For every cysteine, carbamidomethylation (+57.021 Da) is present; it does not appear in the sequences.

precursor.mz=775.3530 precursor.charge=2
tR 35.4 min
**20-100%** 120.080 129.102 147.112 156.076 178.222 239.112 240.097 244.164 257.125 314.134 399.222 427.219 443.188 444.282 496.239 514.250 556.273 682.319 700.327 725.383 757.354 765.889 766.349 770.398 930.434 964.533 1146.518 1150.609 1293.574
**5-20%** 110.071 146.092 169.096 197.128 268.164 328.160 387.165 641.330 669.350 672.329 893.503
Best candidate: QQFSECTLIDATH, 0.99
Mods: only the fixed ones | Elemental formula: C65H100N18O24S | Theoretical neutral mass: 1548.6879 Da | Mass error: +2.3 ppm | Share of listed intensity explained: 45% | Backbone bonds with an ion: 10 of 12 | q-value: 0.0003 | Residues the ladder does not order: S4-E5
Assignments: H immonium (110.071), F immonium (120.080), y1 (156.076), b2-H2O (239.112), b2-NH3 (240.097), b2 (257.125), y3 (328.160), b3-NH3 (387.165), y4 (443.188), y5 (556.273), y6 (669.350), prec-H2O^2 (766.349), y7 (770.398), y8 (930.434), y10 (1146.518), b11 (1293.574)

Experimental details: Synthetic tryptic peptide pools, 1 h LC gradient, Orbitrap Fusion Lumos, DDA with HCD, ion trap CID, ETD fragmentation methods. Sample details: run type: standard; material: synthetic tryptic peptide pool. The fragments were produced by HCD. The peptides are synthetic standards.